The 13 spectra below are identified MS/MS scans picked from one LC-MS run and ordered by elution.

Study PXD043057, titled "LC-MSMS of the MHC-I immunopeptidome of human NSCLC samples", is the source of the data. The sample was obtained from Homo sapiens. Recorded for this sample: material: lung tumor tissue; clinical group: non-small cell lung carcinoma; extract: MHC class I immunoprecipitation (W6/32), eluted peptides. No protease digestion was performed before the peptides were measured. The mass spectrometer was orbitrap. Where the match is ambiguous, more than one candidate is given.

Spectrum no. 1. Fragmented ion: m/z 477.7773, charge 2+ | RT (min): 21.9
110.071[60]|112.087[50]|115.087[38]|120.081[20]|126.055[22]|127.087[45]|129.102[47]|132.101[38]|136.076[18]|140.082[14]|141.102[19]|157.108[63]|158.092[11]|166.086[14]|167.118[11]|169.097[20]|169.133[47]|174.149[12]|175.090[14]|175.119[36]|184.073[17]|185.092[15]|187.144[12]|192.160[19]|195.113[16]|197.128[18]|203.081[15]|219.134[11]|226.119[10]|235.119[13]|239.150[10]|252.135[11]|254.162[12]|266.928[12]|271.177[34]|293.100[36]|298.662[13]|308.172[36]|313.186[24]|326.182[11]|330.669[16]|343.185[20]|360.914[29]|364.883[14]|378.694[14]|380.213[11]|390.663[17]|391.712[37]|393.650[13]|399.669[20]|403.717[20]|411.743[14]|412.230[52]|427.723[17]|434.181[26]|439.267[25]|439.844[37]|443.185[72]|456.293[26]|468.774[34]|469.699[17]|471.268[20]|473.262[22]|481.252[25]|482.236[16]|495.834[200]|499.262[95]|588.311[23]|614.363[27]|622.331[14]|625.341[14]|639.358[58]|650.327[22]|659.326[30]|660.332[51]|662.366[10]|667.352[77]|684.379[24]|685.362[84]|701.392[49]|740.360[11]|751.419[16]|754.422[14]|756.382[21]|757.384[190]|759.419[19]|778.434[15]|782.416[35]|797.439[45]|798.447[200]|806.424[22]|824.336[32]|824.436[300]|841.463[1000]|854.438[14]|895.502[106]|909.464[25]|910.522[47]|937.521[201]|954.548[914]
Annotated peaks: y1 +L 132.101, y4 +PAR 456.293, y6 +GT 614.363, y7 +S 701.392, y8 +P 798.447, b2 +RP 254.162, b5 +SGT 499.262, b6²⁺ +P 298.662, b7 +A 667.352, b8²⁺ +R 412.230, y2-NH3 271.177, y4-NH3 439.267, b5-H2O 481.252, b5-NH3 482.236, b7-NH3 650.327, b8-NH3 806.424, b8-NH3²⁺ 403.717, a5 471.268, a7 639.358, precursor-H2O²⁺ 468.774, precursor 954.548, R-NH3 immonium 112.087
ID: RPSGTPARL
Match probability: 90%

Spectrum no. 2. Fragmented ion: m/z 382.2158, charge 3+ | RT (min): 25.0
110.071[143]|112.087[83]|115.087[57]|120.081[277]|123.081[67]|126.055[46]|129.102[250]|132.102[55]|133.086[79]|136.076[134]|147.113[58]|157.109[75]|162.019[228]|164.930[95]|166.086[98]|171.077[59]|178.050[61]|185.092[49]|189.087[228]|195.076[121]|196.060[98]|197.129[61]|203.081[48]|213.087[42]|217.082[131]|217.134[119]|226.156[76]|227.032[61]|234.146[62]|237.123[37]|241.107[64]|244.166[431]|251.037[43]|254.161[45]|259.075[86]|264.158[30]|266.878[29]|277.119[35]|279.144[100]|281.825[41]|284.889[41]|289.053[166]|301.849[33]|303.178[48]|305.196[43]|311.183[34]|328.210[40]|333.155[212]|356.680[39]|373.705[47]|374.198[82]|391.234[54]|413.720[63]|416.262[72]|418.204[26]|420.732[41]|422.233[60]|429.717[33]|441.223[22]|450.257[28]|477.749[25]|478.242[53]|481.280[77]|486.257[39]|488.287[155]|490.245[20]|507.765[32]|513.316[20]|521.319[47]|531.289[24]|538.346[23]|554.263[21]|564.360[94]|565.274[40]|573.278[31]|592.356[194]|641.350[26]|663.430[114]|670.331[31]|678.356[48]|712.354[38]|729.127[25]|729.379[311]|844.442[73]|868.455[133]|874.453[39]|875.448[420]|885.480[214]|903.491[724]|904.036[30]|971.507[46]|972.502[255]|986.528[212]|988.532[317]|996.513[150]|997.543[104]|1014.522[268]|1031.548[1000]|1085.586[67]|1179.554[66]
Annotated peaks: y1 +I 132.102, y3 +RQ 416.262, y4 +D 531.289, y5 +F 678.356, y8 +PGR 988.532, b2 +RP 254.161, b3 +G 311.183, b4²⁺ +R 234.146, b6 +FD 729.379, b7 +R 885.480, y7-NH3 874.453, y8-NH3 971.507, y8-NH3²⁺ 486.257, b4-NH3 450.257, b6-NH3 712.354, b6-NH3²⁺ 356.680, b7-NH3 868.455, b8-NH3 996.513, R-NH3 immonium 112.087, F immonium 120.081
ID: RPGRFDRQI
Match probability: 99%

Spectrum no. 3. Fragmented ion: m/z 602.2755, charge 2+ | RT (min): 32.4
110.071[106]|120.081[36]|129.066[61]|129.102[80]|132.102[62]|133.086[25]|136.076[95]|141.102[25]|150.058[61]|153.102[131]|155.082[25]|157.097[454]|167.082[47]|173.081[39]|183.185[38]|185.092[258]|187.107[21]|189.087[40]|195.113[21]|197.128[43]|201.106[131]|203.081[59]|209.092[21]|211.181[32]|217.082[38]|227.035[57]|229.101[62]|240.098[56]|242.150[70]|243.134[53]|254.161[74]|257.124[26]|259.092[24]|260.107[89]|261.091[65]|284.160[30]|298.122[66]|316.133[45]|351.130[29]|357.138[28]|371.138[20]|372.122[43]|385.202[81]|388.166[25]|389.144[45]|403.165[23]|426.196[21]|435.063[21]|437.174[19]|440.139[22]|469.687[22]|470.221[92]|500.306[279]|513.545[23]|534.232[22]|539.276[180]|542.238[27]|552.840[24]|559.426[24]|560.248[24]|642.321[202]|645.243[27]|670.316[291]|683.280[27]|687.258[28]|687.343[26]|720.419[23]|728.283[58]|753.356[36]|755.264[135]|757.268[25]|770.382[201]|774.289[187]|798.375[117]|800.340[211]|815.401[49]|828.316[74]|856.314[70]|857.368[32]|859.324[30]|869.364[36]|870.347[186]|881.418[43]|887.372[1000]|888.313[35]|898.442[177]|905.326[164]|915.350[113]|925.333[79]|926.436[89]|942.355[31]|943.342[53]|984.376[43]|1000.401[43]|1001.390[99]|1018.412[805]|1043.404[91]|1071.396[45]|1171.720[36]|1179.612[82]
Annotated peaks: y1 +M 150.058, y4 +QQQ 534.232, b2 +RP 254.161, b3 +M 385.202, b5 +PG 539.276, b6 +M 670.316, b7 +Q 798.375, b8 +Q 926.436, y2-H2O 260.107, y2-NH3 261.091, y3-H2O 388.166, a6 642.321, a7 770.382, a8 898.442
ID: RPMPGMQQQM
Match probability: 90%

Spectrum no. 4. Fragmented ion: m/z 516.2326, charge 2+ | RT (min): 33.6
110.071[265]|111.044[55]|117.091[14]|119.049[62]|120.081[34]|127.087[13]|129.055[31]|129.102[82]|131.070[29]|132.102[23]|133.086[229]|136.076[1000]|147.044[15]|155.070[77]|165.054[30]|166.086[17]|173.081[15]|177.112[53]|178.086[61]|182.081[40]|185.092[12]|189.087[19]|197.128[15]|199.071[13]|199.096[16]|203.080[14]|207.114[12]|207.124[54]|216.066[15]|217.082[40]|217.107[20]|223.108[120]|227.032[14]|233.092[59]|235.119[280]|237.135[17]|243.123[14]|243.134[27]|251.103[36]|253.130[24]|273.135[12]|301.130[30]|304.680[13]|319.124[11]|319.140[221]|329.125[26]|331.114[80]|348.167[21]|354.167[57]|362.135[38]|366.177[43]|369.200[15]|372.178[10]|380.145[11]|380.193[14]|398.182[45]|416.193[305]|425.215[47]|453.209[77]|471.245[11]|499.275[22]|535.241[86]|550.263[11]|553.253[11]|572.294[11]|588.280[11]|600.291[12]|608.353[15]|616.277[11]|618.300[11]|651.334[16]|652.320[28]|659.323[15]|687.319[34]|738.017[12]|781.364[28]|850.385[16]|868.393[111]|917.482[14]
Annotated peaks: y1 +Y 182.081, y2 +H 319.140, y3 +P 416.193, y4 +H 553.253, y5 +V 652.320, y6 +E 781.364, y7 +S 868.393, b2 +YS 251.103, b3 +E 380.145, b5 +VH 616.277, b7 +PH 850.385, y2-H2O 301.130, y3-H2O 398.182, y4-H2O 535.241, b2-H2O 233.092, b3-H2O 362.135, a2 223.108, a5 588.280, internal SE-CO 189.087, internal SE-H2O 199.071, internal HP-CO 207.124, internal SE 217.082, internal HP 235.119, internal VH 237.135, internal EVH-H2O 348.167, internal EVH 366.177, internal HPH 372.178, internal SEVH 453.209, internal VHPH 471.245, H immonium 110.071, Y immonium 136.076
ID: YSEVHPHY
Match probability: 99%

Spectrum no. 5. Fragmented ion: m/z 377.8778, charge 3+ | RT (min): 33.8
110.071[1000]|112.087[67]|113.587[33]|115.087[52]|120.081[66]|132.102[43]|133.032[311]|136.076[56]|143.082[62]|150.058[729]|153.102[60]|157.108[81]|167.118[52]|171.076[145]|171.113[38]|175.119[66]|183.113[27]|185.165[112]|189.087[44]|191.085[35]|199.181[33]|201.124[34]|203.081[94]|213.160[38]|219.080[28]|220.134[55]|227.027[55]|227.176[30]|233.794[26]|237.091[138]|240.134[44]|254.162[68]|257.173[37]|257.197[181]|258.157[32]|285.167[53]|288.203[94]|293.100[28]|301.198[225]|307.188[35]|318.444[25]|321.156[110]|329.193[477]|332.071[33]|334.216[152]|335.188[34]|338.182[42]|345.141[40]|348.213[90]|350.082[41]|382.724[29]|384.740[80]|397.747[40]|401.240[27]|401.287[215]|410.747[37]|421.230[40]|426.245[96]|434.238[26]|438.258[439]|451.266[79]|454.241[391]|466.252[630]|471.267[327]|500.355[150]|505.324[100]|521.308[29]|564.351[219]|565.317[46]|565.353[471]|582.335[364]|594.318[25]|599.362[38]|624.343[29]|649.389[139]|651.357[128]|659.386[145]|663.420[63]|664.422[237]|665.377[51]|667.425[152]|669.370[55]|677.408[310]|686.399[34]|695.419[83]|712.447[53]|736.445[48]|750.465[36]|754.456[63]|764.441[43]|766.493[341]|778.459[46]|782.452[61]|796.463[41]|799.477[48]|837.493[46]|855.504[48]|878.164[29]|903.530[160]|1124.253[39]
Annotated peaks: y1 +M 150.058, y2 +S 237.091, b2 +RP 254.162, b4 +AE 454.241, b5 +K 582.335, b6 +L 695.419, b6²⁺ 348.213, b7²⁺ +V 397.747, y2-H2O 219.080, b3-H2O 307.188, b6-H2O 677.408, a4 426.245, a6 667.425, R-NH3 immonium 112.087
ID: RPAEKLVTSM
Match probability: 95%
Apparently also in the isolation window: RTAHVILRY [z=3] - b2 258.157, b3 329.193, y2 338.182, y3 451.266, b4 466.252, y4 564.351, b5 565.317, y5 663.420

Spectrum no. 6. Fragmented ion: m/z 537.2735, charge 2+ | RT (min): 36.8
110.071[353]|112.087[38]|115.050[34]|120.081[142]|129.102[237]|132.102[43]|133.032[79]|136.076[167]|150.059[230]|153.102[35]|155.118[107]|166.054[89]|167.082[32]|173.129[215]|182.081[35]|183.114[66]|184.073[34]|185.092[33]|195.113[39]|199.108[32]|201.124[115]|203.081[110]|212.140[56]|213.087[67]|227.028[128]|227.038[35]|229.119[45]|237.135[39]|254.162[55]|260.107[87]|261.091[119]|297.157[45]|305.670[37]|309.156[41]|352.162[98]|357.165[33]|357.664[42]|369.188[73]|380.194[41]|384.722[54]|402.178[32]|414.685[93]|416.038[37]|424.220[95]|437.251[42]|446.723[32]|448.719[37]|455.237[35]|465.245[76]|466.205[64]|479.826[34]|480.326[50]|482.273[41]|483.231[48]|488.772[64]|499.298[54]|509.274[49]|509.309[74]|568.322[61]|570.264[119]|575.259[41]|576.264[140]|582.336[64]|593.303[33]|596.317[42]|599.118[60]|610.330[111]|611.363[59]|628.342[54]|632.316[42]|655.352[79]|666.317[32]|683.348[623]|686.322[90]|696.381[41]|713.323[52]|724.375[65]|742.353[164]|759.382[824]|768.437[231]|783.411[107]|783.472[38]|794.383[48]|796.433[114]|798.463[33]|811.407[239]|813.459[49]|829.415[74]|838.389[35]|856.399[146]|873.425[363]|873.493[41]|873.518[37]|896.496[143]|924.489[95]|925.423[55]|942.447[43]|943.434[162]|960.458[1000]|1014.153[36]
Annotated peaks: y1 +M 150.059, y6 759.382, y6²⁺ 380.194, y7 +N 873.425, y8 +S 960.458, b2 +IS 201.124, b5 +NPR 568.322, b6 +D 683.348, b7 +I 796.433, b8 +Q 924.489, y2-H2O 260.107, y2-NH3 261.091, y6-NH3 742.353, y7-NH3 856.399, y8-H2O 942.447, y8-NH3 943.434, b2-H2O 183.114, b3-H2O 297.157, b6-NH3 666.317, a2 173.129, a6 655.352, a7 768.437, a8 896.496, internal DI 229.119, internal PR 254.162, internal PRD 369.188, internal SNPR 455.237, internal PRDI 482.273, internal NPRD 483.231, internal PRDIQ 610.330, R-NH3 immonium 112.087
ID: ISNPRDIQM
Match probability: 99%

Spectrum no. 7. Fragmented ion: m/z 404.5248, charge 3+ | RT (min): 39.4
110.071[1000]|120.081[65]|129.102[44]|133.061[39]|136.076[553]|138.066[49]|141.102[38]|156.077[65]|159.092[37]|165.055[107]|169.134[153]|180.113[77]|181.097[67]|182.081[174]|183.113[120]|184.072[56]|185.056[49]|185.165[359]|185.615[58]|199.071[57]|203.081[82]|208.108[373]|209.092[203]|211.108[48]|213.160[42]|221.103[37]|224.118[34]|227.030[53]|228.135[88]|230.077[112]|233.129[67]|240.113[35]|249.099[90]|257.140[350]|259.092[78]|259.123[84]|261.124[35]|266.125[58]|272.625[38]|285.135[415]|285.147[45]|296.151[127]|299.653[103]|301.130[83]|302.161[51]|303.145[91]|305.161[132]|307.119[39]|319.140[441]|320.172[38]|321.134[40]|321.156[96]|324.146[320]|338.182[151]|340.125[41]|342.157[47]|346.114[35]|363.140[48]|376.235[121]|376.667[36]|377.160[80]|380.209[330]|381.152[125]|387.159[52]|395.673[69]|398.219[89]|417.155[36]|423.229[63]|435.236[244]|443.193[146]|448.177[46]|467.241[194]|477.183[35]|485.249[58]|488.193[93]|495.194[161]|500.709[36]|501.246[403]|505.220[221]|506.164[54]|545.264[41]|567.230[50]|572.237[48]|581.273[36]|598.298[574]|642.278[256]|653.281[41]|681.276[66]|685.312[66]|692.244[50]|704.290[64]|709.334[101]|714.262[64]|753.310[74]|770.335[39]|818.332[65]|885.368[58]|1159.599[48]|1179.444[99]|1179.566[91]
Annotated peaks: y1 +Y 182.081, y2 +H 319.140, y3 +W 505.220, y4 +H 642.278, y5 +Q 770.335, y6 +D 885.368, b2 +VL 213.160, y2-H2O 301.130, y5-NH3 753.310, y5-NH3²⁺ 377.160, a2 185.165, internal DQH 381.152, internal NDQH 495.194, internal DQHW 567.230, H immonium 110.071, Y immonium 136.076, W immonium 159.092
ID: VLNDQHWHY
Match probability: 99%

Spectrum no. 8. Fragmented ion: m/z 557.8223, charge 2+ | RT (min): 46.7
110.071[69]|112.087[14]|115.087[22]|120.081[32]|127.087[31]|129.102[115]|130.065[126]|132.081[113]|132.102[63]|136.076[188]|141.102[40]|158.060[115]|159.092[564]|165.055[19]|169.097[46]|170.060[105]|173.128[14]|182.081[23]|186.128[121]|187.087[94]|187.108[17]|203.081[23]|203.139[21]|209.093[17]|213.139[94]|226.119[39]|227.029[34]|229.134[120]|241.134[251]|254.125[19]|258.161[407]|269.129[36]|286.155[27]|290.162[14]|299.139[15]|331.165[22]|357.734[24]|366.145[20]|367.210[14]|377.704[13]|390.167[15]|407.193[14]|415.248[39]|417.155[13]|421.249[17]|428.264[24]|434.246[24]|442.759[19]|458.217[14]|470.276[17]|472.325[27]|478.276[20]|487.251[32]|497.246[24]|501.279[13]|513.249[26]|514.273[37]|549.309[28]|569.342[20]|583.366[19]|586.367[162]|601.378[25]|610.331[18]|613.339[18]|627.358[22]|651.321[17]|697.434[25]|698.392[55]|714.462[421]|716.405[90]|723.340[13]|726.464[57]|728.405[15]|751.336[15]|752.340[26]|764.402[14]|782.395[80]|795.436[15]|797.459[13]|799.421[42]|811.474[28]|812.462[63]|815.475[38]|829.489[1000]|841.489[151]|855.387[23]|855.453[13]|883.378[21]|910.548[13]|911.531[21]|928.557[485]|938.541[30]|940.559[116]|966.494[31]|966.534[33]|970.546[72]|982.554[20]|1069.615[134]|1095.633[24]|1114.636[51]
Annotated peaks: y1 +L 132.102, y2 +A 203.139, y4 +RL 472.325, y5 +N 586.367, y6 +K 714.462, y6²⁺ 357.734, y7 +D 829.489, y7²⁺ 415.248, y8 +V 928.557, b2 +WV 286.155, b6 799.421, y5-NH3 569.342, y6-NH3 697.434, y7-H2O 811.474, y7-NH3 812.462, y8-H2O 910.548, y8-NH3 911.531, b6-NH3 782.395, a2 258.161, precursor-NH3²⁺ 549.309, precursor 1114.636, internal DKNR 514.273, R-NH3 immonium 112.087, W immonium 159.092
ID: WVDKNRLAL
Match probability: 99%

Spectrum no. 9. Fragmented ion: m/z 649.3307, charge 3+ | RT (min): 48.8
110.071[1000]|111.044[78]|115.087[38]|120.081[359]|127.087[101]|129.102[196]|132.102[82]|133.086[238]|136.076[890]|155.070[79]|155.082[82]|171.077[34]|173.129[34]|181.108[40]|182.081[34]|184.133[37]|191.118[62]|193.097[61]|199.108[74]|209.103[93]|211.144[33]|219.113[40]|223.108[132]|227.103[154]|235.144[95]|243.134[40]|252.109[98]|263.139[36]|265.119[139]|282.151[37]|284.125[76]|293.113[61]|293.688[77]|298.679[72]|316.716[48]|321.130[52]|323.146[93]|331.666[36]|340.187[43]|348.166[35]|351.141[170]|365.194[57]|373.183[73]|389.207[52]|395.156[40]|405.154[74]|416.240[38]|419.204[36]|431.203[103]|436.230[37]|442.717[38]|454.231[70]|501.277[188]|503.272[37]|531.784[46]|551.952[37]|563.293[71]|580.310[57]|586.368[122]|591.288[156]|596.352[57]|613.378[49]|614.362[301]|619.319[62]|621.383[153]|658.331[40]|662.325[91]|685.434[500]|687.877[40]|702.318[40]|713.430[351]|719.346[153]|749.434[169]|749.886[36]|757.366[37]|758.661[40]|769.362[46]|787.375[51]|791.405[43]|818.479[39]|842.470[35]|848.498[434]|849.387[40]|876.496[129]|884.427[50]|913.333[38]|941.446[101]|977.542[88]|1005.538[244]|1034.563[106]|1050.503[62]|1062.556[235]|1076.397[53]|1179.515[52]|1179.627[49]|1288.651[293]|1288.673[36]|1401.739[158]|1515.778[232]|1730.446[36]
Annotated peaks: y2 +FG 223.108, y4 +HA 431.203, y6 +LN 658.331, y7 +E 787.375, y8 +P 884.427, y8²⁺ 442.717, y9 +G 941.446, b3 +TDR 373.183, b4 +K 501.277, b5 +I 614.362, b6 +V 713.430, b7 +Y 876.496, b8 +E 1005.538, b8²⁺ 503.272, b9 +G 1062.556, b9²⁺ 531.784, b10²⁺ +P 580.310, b11 +E 1288.651, b12 +L 1401.739, b13 +N 1515.778, y7-H2O 769.362, b5-H2O 596.352, b5-H2O²⁺ 298.679, b13-NH3²⁺ 749.886, a5 586.368, a6 685.434, a7 848.498, a8 977.542, a9 1034.563, internal GP-CO 127.087, internal GP 155.082, internal HA-CO 181.108, internal AF-CO 191.118, internal PE-CO 199.108, internal HA 209.103, internal AF 219.113, internal PE 227.103, internal VY-CO 235.144, internal EL 243.134, internal NH 252.109, internal VY 263.139, internal YE-CO 265.119, internal EGP 284.125, internal YE 293.113, internal NHA 323.146, internal PEL 340.187, internal LNH 365.194, internal LNHA 436.230, internal PELN 454.231, internal PELNH 591.288, internal PELNHA 662.325, H immonium 110.071, F immonium 120.081, Y immonium 136.076
ID: TDRKIVYEGPELNHAFG
Match probability: 99%

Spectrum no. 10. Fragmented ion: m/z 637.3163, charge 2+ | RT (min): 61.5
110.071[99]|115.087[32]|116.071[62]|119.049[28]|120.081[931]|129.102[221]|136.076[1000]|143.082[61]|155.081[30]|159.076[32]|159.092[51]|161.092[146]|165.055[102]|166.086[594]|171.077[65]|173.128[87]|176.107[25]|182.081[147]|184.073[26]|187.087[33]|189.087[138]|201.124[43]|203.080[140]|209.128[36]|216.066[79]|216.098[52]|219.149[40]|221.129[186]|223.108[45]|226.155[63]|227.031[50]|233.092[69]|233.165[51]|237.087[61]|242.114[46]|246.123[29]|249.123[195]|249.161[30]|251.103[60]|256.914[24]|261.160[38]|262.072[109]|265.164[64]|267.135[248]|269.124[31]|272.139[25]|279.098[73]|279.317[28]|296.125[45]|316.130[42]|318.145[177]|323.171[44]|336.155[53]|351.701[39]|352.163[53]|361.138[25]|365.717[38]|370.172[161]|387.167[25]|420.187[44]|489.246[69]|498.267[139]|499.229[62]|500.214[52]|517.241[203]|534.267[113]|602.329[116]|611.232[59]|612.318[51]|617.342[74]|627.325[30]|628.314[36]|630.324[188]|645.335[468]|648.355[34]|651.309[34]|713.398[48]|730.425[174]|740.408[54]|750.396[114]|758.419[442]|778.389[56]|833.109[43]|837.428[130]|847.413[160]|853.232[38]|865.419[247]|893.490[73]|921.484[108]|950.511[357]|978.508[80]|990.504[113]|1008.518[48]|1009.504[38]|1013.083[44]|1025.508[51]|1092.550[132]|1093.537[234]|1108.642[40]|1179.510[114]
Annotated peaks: y1 +Y 182.081, y2 +N 296.125, y8 1025.508, b2 +TF 249.123, b4 +ER 534.267, b6 +LM 778.389, b7 +S 865.419, b8 +I 978.508, b9 +N 1092.550, y2-NH3 279.098, b4-NH3 517.241, b5-NH3 630.324, b7-H2O 847.413, a2 221.129, a6 750.396, a7 837.428, a8 950.511, precursor-H2O²⁺ 628.314, F immonium 120.081, Y immonium 136.076
ID: TFERLMSINY
Match probability: 99%
Apparently also in the isolation window: KPGSQFLYSTF [z=2] - y1 166.086, b2 226.155, y2 267.135, b5 498.267, b6 645.335, b7 758.419, b8 921.484, b9 1008.518

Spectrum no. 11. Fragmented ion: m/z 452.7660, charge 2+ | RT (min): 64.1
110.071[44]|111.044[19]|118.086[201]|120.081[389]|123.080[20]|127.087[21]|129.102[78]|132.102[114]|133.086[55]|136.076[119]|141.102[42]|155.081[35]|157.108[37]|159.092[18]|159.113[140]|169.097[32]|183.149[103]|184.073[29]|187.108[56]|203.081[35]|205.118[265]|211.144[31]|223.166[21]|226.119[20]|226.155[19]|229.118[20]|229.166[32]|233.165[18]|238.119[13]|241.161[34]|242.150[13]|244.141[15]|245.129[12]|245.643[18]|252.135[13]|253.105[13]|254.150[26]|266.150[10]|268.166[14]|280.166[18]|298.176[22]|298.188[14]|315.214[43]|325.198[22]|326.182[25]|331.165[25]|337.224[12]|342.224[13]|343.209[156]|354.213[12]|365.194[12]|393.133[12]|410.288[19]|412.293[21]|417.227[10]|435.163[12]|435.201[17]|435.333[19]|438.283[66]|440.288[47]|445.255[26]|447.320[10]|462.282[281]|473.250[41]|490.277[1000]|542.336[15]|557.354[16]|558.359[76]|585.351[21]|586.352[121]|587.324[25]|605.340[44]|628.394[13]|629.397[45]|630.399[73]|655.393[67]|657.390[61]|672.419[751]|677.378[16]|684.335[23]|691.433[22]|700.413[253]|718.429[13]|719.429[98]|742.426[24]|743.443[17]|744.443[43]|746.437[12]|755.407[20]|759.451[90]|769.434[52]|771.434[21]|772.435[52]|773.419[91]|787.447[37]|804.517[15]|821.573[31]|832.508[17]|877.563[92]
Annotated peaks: y1 +V 118.086, y2 +S 205.118, b2 +RS 244.141, b3 +V 343.209, b4 +F 490.277, b4²⁺ 245.643, b5 +P 587.324, b6 +L 700.413, b7 +S 787.447, y2-H2O 187.108, b3-H2O 325.198, b3-NH3 326.182, b4-NH3 473.250, b7-H2O 769.434, a3 315.214, a4 462.282, a6 672.419, a7 759.451, internal PLS-H2O 280.166, internal PLS 298.176, F immonium 120.081
ID: RSVFPLSV
Match probability: 99%

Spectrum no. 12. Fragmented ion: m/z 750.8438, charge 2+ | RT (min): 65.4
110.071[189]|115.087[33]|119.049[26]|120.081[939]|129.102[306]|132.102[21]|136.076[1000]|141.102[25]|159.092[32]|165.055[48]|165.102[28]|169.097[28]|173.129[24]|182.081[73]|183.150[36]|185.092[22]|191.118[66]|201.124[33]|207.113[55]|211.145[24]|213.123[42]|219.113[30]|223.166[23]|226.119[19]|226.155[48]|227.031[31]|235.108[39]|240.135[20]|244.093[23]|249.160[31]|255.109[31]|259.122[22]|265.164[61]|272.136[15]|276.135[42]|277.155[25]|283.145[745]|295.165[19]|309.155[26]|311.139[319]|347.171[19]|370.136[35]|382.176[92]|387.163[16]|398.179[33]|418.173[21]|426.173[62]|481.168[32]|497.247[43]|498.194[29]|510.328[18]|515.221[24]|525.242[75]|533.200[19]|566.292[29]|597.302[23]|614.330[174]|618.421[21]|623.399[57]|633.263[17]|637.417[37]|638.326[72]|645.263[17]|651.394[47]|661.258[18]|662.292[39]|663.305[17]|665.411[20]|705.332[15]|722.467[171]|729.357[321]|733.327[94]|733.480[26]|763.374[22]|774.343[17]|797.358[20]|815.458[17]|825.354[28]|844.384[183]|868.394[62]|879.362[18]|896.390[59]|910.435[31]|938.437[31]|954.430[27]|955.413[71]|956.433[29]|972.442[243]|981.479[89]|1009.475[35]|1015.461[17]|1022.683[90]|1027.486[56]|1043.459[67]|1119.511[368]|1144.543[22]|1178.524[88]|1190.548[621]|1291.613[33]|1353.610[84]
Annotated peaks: y1 +Y 182.081, y2 +L 295.165, y4 +RY 614.330, y5 +D 729.357, y6 +D 844.384, y7 +Q 972.442, y8 +F 1119.511, y9 +A 1190.548, y10 +Y 1353.610, b2 +FY 311.139, b3 +A 382.176, b8 1043.459, y2-H2O 277.155, y4-NH3 597.302, y7-H2O 954.430, y7-NH3 955.413, a2 283.145, a8 1015.461, internal AF-CO 191.118, internal YA-CO 207.113, internal AF 219.113, internal YA 235.108, internal QD 244.093, internal DR 272.136, internal FQ 276.135, internal AFQ 347.171, internal DDR 387.163, internal QDDR 515.221, F immonium 120.081, Y immonium 136.076
ID: FYAFQDDRYLY
Match probability: 99%

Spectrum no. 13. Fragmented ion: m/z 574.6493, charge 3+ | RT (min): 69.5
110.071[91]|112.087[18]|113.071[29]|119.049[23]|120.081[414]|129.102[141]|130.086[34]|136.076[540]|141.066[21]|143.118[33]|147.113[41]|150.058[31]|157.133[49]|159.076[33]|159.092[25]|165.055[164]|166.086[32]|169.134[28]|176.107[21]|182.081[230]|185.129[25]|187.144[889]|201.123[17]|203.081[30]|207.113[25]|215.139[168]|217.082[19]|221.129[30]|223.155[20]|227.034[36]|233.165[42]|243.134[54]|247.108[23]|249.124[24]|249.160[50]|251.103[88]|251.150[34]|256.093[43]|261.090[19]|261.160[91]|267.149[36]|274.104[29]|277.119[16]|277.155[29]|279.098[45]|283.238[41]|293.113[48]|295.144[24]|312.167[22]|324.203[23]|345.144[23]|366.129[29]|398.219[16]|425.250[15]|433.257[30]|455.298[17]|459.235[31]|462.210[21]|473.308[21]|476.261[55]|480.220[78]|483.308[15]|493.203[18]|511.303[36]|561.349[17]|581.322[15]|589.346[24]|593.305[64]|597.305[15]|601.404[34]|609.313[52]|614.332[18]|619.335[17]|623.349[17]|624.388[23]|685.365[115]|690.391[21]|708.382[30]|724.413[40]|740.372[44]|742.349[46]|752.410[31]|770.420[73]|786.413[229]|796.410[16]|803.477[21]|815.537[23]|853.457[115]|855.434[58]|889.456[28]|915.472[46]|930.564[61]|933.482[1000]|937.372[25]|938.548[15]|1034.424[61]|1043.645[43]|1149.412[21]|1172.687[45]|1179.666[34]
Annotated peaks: y1 +K 147.113, y4 +NLV 473.308, y5 +K 601.404, y7 +TI 815.537, y8 +D 930.564, y9 +L 1043.645, y10 +E 1172.687, b2 +AS 159.076, b3 +D 274.104, y1-H2O 129.102, y1-NH3 130.086, y4-H2O 455.298, b2-H2O 141.066, b3-H2O 256.093, Y immonium 136.076
ID: ASDYLELDTIKNLVK
Match probability: 90%
Apparently also in the isolation window: TIFTARLYY [z=2] - y1 182.081, b2 215.139, y2 345.144, y4 614.332, y5 685.365, b6 690.391, y6 786.413, b7 803.477, y7 933.482